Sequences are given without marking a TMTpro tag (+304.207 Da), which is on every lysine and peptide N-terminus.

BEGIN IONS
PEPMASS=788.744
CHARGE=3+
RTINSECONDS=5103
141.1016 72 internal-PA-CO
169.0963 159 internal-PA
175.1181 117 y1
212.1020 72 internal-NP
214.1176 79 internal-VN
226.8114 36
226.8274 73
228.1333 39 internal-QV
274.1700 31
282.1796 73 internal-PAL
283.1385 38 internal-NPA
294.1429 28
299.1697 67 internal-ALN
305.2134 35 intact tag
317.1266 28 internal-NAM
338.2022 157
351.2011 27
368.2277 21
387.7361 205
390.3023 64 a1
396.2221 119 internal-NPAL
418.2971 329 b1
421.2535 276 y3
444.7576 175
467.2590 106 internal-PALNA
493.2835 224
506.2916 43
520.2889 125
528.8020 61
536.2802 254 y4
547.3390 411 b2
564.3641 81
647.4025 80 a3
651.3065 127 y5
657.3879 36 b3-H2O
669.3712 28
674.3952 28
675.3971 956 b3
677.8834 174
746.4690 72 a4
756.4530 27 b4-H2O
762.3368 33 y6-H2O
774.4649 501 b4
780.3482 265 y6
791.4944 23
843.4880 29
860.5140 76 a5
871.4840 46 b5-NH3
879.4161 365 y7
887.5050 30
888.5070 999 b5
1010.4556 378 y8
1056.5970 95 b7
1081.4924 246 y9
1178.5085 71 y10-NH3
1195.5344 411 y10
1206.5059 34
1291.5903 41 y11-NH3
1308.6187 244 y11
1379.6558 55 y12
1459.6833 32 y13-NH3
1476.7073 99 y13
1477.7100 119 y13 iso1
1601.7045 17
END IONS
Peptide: IEQVNPALNAMVEDDFVR
P(correct): 0.99
Next best: n/a
Mods: only the fixed ones; Formula: C97[13C]7H167N25[15N]2O33S; Calculated mass: 2363.2116 Da; Bond coverage: 16 of 17; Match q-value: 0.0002; Protein match: Putative amidase (Bd2708, Q6MJR1); Protein's organism: Bdellovibrio bacteriovorus; Measured neutral mass: 2363.210 Da; Residues the ladder does not order: F16-V17

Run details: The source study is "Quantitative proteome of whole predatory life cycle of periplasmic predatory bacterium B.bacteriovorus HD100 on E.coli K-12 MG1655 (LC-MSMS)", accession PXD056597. In terms of species, the sample is from Bdellovibrio bacteriovorus HD100. Sample conditions: strain: HD100 and K-12 MG1655; material: cell pellet; genotype: wild type; medium: Ca/HEPES buffer. The proteins had been digested by trypsin. Instrument used: Orbitrap Fusion Lumos.